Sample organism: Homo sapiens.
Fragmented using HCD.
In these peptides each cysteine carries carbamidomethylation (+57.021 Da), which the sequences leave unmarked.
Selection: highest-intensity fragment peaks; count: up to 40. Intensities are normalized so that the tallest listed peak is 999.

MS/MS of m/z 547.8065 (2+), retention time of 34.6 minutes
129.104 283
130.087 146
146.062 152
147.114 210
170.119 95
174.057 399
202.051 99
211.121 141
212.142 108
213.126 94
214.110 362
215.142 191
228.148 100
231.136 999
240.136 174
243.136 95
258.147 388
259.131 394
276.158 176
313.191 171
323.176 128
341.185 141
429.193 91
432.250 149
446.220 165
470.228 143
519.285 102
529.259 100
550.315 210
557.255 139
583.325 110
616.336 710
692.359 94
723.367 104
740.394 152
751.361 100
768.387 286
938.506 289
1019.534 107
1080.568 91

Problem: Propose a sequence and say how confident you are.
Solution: RPPQPSGVEK - firm

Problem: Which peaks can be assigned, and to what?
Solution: {"y1-H2O": 129.104, "y1-NH3": 130.087, "y1": 147.114, "y2-H2O": 258.147, "y2-NH3": 259.131, "y2": 276.158, "internal PPQ": 323.176, "internal PSGV": 341.185, "y4": 432.250, "internal PSGVE": 470.228, "y5": 519.285, "y6": 616.336, "y9": 938.506}

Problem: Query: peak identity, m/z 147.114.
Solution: The signal at m/z 147.114 is annotated y1: the last residue (K), charge 1+.

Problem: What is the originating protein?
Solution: Sulfotransferase 1C2 (SULT1C2, O00338), residues 87 to 96.